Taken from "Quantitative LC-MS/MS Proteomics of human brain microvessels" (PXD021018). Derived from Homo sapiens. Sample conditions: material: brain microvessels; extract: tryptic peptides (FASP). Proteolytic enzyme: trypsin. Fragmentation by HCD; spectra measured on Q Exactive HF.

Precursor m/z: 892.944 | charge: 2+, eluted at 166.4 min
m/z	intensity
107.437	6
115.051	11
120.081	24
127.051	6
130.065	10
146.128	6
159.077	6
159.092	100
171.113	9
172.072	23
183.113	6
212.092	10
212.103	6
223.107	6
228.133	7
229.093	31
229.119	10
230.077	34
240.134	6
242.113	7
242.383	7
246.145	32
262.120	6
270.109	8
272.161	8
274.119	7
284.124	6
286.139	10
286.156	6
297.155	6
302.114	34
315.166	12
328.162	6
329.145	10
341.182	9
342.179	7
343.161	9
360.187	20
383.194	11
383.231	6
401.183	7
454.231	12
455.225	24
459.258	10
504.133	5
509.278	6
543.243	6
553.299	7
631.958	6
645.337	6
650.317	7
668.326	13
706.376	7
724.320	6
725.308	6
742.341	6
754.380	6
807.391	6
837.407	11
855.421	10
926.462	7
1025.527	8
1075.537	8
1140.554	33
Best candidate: TGLSNPDGLAVDWVGGNL
Confidence: high, 99%
Mods: none
Elemental formula: C78H121N21O27
Share of listed intensity explained: 70%
Bonds covered: 10 of 17
Taxon: Homo sapiens
Observed mass: 1783.873 Da
Specificity: one end was not made by the enzyme
Order not fixed by the main ion series: T1-G2, S4-G8, N17-L18
Labelled peaks:
internal-GG 115.051
b2 159.077
imm. W 159.092
internal-GL 171.113
internal-GN 172.072
internal-NP 212.103
y2-H2O 228.133
internal-GGN 229.093
y2-NH3 229.119
y2 246.145
internal-PDG 270.109
b3 272.161
internal-DW-CO 274.119
y3-NH3 286.139
internal-WV 286.156
internal-LSN-H2O 297.155
internal-DW 302.114
internal-LSN 315.166
internal-VGGN 328.162
b4-H2O 341.182
y4-H2O 342.179
y4-NH3 343.161
y4 360.187
internal-PDGL 383.194
internal-VDW 401.183
internal-PDGLA 454.231
b5-H2O 455.225
y5 459.258
internal-PDGLAV 553.299
y6 645.337
b8-NH3 725.308
b8 742.341
b9-H2O 837.407
b9 855.421
b10 926.462
b11 1025.527
b12 1140.554